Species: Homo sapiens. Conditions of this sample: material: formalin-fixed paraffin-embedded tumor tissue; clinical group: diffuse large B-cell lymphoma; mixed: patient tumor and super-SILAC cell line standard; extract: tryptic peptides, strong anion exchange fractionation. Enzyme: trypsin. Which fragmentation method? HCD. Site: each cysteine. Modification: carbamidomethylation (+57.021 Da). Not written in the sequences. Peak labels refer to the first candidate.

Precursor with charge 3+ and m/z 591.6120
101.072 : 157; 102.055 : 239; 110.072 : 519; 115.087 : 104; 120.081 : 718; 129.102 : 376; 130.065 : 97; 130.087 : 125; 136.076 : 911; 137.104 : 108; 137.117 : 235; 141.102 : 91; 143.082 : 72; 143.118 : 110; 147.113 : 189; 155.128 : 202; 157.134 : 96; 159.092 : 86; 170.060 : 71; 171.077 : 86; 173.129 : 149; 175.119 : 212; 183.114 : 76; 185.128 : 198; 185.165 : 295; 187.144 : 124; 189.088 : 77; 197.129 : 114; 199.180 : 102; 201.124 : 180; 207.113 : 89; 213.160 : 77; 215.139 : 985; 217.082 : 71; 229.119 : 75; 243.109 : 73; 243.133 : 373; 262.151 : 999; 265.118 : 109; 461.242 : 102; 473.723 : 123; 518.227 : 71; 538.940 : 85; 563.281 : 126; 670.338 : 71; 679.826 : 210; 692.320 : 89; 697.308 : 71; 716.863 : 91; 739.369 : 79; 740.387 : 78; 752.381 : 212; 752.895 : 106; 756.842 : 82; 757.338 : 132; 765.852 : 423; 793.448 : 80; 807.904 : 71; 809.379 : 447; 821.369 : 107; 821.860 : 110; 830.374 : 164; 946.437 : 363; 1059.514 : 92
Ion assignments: {"y1 +R": 175.119, "y2 +S": 262.151, "y7": 809.379, "y8 +H": 946.437, "y8^2+": 473.723, "y9 +L": 1059.514, "y12^2+ +ANN": 679.826, "y14^2+ +GD": 765.852, "y15^2+ +Q(deam)": 830.374, "b2 +LQ(deam)": 243.133, "y14-18^2+": 756.842, "y14-17^2+": 757.338, "y15-18^2+": 821.369, "y15-17^2+": 821.860, "a2": 215.139, "internal EV-28": 201.124, "internal EV": 229.119, "E immonium": 102.055, "H immonium": 110.072, "F immonium": 120.081}
Possible identities: {"LQ(deam)GDANNLHGFEVDSR": "99%"}
Modifications: deamidation on Q2; Chemical formula: C74H113N23O28; Calculated monoisotopic mass: 1771.8125 Da; Protein: DNA-directed RNA polymerases I, II, and III subunit RPABC3 (POLR2H, P52434); Residues: 125-140